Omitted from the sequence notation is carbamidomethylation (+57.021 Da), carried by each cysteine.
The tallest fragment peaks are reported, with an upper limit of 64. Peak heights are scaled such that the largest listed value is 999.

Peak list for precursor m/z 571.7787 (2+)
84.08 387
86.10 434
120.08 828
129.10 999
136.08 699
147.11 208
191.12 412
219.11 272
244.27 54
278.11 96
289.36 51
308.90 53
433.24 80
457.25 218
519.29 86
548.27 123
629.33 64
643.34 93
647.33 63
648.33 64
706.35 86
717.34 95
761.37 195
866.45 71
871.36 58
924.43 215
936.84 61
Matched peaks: 84.08 = K-NH3 immonium; 120.08 = F immonium; 129.10 = y1-H2O; 136.08 = Y immonium; 147.11 = y1; 191.12 = a2; 219.11 = b2; 278.11 = int(YN); 433.24 = y4; 548.27 = y5; 629.33 = y6-H2O; 647.33 = y6; 761.37 = y7; 924.43 = y8
Best hit: FAYNVDGTQK
Conf.: 0.99
Mods: none; Formula: C51H75N13O17; Precursor mass error: +2.2 ppm; Bond coverage: 6 of 9; Protein's organism: Caenorhabditis elegans; Observed mass: 1141.543 Da; Order not fixed by the main ion series: F1-A2, G7-Q9

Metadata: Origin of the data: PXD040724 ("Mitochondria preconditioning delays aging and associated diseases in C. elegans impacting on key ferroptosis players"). Taxon: Caenorhabditis elegans. The study asks whether mild iron depletion, through frataxin silencing or the iron chelator bipyridine, protects C. elegans against hypoxia-, age- and proteotoxicity-induced neuromuscular decline, possibly by counteracting ferroptosis. Proteomics of worm lysates was used to examine the mechanism. Conditions of this sample: material: whole worms; extract: tryptic digest of worm lysate. Proteolysis was carried out with trypsin. The experiment used Q Exactive as its mass spectrometer.